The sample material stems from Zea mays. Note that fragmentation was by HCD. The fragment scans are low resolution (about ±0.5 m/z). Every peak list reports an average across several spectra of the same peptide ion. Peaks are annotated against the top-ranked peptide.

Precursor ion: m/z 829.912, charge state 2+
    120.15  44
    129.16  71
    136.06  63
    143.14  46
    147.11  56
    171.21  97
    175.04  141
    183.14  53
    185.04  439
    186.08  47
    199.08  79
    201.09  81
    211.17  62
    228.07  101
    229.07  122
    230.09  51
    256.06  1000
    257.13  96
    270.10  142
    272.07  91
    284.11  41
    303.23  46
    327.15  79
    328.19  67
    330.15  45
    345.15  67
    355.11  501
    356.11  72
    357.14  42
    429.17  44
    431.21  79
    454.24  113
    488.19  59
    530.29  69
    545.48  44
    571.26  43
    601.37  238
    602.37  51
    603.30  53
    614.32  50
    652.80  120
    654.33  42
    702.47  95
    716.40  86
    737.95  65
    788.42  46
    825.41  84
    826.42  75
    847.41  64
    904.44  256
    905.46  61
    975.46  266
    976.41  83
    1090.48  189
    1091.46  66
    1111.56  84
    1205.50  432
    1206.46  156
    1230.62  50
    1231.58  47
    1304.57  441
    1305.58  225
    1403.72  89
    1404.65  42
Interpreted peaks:
- y1, 175.04
- b2, 185.04
- a3, 228.07
- b3, 256.06
- y2, 303.23
- a4, 327.15
- b4, 355.11
- b4 isotope, 356.11
- y3, 431.21
- b5, 454.24
- y9++, 488.19
- y4, 530.29
- y5, 601.37
- y5 isotope, 602.37
- y11++, 603.30
- y12++, 652.80
- y13++, 702.47
- y6, 716.40
- y14++, 737.95
- y7, 847.41
- y8, 904.44
- y8 isotope, 905.46
- y9, 975.46
- y9 isotope, 976.41
- y10, 1090.48
- y10 isotope, 1091.46
- b12-H2O, 1111.56
- y11, 1205.50
- y11 isotope, 1206.46
- y12, 1304.57
- y12 isotope, 1305.58
- y13, 1403.72
- y13 isotope, 1404.65
Hits:
1. (+42.01)-AAAVVDDAGMDAVQKR | 99%
Modifications: acetylation on the N-terminus | Calculated monoisotopic mass: 1657.8094 Da | Matched intensity: 75% | Order taken from the database: A1-A2